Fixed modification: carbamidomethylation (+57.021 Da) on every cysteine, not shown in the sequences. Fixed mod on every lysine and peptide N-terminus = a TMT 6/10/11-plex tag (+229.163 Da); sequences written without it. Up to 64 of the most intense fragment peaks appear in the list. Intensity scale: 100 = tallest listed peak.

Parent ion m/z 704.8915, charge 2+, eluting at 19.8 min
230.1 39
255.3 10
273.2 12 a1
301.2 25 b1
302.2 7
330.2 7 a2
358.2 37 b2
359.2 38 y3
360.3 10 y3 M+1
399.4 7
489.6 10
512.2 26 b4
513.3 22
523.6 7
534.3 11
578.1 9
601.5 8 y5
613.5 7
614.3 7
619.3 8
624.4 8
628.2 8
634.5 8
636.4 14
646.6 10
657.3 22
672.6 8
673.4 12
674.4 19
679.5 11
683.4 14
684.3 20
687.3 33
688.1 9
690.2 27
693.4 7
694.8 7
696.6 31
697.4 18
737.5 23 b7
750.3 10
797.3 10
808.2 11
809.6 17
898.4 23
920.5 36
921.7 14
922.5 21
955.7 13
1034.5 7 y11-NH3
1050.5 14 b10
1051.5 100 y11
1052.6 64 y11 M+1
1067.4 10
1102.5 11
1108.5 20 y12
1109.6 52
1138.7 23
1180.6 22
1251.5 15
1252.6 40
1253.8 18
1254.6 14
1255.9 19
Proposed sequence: AGPGPGAALESPR, probability 0.99
Modifications: only the fixed ones | Molecular formula: C58[13C]4H102N17[15N]O19 | Error: +0.8 ppm | Matched intensity: 33% | Bonds covered: 6 of 12 | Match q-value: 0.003 | Source protein: E3 ubiquitin-protein ligase HECTD3 (Hectd3, Q3U487) | Taxon: Mus musculus | Measured neutral mass: 1407.768 Da

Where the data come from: Species listed for the study: Homo sapiens and Mus musculus. Cleavage enzyme: trypsin. Fragmentation by CID. Low-resolution MS/MS; allow 0.5 m/z on fragment masses.